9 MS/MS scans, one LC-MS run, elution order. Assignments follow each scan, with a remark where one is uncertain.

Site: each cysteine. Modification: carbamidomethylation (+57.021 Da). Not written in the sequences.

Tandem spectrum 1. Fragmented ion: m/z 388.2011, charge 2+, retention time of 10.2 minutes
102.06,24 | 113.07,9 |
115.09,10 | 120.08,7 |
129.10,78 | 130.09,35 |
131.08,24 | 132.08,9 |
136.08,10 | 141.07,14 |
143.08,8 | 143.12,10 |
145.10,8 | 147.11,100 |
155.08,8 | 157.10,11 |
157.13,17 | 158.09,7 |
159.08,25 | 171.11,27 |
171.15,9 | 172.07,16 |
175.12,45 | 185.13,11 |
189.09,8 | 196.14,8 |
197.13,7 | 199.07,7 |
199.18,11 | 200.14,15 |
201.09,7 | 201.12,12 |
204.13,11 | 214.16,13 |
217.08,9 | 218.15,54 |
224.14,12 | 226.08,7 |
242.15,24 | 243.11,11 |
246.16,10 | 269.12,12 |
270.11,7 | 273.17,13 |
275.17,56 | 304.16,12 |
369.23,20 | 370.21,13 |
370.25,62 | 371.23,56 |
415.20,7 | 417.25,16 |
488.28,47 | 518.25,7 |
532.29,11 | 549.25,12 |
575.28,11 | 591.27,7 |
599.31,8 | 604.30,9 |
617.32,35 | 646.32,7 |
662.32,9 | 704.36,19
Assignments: 102.06 -> imm. E, 131.08 -> a2, 141.07 -> b2-H2O, 158.09 -> y1-NH3, 159.08 -> b2, 175.12 -> y1, 270.11 -> b3-H2O, 304.16 -> y2, 417.25 -> y3, 488.28 -> y4, 599.31 -> y5-H2O, 617.32 -> y5, 704.36 -> y6
Best hit: ASEALER
Certainty: highly likely, 95%
Other contenders: n/a
Modified residues: none | Intensity explained: 24%

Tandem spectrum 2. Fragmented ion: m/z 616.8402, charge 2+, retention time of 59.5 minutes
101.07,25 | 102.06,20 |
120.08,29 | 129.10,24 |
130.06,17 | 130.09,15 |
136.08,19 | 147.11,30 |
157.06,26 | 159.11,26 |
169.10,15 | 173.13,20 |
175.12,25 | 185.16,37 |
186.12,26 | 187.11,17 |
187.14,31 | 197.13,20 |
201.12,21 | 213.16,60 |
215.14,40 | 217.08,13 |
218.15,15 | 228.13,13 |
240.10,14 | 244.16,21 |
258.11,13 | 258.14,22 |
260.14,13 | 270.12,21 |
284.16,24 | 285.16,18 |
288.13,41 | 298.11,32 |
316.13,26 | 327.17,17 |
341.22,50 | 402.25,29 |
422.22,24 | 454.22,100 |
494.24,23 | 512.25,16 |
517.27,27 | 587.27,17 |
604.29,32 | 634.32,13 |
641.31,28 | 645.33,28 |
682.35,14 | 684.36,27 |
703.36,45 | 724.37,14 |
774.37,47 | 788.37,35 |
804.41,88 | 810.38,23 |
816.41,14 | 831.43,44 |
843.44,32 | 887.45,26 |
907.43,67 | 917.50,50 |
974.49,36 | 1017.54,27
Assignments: 120.08 -> imm. F, 129.10 -> y1-H2O, 130.09 -> y1-NH3, 147.11 -> y1, 187.14 -> a2, 197.13 -> b2-H2O, 215.14 -> b2, 244.16 -> y2, 284.16 -> b3-H2O, 341.22 -> y3, 684.36 -> y8, 831.43 -> y9, 1017.54 -> y11
Best hit: LTSVFGGAASPPK picked at isotope +1
Certainty: more likely than not, 80%
Other contenders: n/a

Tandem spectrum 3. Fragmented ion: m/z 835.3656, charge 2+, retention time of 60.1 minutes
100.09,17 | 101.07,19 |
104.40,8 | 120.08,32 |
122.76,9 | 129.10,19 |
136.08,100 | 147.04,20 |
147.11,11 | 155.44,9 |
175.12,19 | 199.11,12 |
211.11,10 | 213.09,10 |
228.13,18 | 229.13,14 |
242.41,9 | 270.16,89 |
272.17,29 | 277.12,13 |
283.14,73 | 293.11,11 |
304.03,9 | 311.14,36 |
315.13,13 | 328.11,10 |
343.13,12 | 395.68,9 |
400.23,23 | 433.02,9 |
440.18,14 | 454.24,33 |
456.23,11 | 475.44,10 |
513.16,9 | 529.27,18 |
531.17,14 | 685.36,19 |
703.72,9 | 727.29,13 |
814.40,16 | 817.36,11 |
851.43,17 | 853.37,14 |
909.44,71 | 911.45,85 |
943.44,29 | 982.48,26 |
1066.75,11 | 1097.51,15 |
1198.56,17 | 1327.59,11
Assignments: no ion series assigned
Best hit: no confident match

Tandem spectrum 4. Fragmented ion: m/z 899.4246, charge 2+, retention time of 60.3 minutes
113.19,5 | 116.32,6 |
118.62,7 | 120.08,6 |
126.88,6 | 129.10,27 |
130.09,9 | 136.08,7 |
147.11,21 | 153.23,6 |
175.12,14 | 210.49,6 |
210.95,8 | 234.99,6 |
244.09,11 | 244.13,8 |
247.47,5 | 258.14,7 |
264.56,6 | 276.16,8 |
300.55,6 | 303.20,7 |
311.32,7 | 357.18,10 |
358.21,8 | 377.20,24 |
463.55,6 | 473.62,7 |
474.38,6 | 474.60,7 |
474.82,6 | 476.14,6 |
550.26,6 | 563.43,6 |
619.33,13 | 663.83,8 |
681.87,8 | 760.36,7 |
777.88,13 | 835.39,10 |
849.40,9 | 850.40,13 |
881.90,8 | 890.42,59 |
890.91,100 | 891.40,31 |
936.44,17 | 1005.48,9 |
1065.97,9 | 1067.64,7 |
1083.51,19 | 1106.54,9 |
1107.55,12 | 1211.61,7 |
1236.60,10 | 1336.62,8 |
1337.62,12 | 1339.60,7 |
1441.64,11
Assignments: 120.08 -> imm. F, 129.10 -> y1-H2O, 130.09 -> y1-NH3, 147.11 -> y1, 244.09 -> b2, 258.14 -> y2-H2O, 276.16 -> y2, 357.18 -> b3, 377.20 -> y3, 619.33 -> y5, 663.83 -> y11 2+, 777.88 -> y13 2+, 835.39 -> y7, 890.42 -> parent-H2O 2+, 890.91 -> parent-NH3 2+, 936.44 -> y8, 1083.51 -> y9, 1211.61 -> y10
Best hit: QDLDDKFTTDEITEK
Certainty: almost certain, 99%
Other contenders: n/a
Modified residues: none | Intensity explained: 52%

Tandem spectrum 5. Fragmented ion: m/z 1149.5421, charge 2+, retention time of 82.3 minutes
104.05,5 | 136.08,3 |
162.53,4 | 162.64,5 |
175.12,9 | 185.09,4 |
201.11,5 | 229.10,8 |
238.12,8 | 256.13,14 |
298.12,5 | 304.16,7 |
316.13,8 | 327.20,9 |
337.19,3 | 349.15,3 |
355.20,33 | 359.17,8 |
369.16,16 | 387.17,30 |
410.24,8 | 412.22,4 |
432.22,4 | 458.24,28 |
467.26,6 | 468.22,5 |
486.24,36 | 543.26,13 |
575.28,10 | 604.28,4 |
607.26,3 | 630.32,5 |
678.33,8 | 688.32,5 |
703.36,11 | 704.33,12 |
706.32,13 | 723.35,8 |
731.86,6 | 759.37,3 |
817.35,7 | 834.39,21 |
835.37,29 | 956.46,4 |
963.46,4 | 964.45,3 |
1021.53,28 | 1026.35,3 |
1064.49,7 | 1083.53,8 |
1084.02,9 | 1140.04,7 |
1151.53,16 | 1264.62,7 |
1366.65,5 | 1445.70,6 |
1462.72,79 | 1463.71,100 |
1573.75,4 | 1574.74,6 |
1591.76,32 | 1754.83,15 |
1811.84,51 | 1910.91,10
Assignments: no ion series assigned
Best hit: unidentified

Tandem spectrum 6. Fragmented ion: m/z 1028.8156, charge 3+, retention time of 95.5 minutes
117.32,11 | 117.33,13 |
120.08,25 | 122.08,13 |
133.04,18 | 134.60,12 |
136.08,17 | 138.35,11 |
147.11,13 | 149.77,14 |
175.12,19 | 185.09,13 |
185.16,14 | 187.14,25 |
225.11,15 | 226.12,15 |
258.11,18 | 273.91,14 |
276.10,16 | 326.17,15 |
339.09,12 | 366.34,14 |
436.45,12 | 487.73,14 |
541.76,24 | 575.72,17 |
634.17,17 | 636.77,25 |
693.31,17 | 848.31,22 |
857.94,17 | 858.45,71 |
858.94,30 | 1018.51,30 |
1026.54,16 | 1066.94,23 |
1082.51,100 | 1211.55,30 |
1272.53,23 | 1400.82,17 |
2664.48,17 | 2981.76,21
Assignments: no ion series assigned
Best hit: no peptide assigned

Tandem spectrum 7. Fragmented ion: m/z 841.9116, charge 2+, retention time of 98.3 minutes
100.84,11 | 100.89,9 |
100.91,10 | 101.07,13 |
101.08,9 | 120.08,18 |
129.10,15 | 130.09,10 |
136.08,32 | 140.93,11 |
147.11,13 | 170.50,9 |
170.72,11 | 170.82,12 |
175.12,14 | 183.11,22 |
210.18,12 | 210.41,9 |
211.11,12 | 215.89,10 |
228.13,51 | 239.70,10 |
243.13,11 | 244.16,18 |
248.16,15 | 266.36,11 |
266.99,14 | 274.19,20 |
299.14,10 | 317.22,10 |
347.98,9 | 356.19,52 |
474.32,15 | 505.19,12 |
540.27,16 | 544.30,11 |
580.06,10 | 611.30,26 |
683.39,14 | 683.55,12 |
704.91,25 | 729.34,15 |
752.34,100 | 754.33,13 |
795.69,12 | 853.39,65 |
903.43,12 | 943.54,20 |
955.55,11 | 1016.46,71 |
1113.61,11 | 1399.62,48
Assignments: no ion series assigned
Best hit: no confident match

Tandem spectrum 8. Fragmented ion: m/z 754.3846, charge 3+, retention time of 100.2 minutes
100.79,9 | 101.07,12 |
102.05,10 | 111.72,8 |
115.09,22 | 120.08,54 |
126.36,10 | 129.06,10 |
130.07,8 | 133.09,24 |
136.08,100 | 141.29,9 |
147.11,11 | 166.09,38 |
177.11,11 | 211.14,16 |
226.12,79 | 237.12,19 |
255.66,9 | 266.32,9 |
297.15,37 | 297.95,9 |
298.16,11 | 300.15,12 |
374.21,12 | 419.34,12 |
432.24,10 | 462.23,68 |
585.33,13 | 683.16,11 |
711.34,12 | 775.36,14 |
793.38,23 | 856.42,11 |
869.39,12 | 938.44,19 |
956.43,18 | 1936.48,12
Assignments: no ion series assigned
Best hit: unassigned

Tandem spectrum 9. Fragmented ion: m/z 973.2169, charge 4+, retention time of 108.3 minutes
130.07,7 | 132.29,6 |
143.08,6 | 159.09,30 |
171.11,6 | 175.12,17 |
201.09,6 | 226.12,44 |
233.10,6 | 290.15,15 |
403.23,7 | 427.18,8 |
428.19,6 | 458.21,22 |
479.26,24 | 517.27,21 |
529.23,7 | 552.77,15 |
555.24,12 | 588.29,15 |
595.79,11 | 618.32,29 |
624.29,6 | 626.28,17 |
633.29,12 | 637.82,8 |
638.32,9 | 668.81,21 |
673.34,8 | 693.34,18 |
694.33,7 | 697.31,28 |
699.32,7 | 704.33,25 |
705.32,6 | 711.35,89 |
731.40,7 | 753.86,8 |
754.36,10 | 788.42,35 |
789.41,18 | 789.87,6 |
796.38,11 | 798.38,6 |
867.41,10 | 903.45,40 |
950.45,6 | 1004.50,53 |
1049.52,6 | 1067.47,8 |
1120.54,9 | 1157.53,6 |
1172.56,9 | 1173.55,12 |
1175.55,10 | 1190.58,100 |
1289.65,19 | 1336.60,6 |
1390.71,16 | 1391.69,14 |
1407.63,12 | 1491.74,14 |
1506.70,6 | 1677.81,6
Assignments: no ion series assigned
Best hit: no reliable match
Some peaks fit a peptide that may have been co-isolated: MTPQPGVPAEEAGAAVAAESSTGTWTTVWTDGLTNLDR (4+), giving 175.12 -> y1, 233.10 -> b2, 290.15 -> y2, 403.23 -> y3, 458.21 -> b4, 517.27 -> y4, 618.32 -> y5, 711.35 -> b7, 731.40 -> y6, 788.42 -> y7, 903.45 -> y8, 1004.50 -> y9, 1190.58 -> y10, 1289.65 -> y11, 1491.74 -> y13

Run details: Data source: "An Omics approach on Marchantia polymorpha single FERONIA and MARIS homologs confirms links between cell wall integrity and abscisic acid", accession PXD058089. Source species: Marchantia polymorpha. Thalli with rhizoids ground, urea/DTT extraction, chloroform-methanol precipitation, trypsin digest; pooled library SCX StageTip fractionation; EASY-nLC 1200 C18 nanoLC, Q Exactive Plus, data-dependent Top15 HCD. Sample details: run type: fraction series; material: thallus with rhizoids; pooled conditions: Tak-1, Tak-2, Mpfer-1, Mpmri-1; extract: strong cation exchange fractionation; fraction: SCX fraction 5. The peptides result from digestion with trypsin. Acquired on Q Exactive Plus with HCD.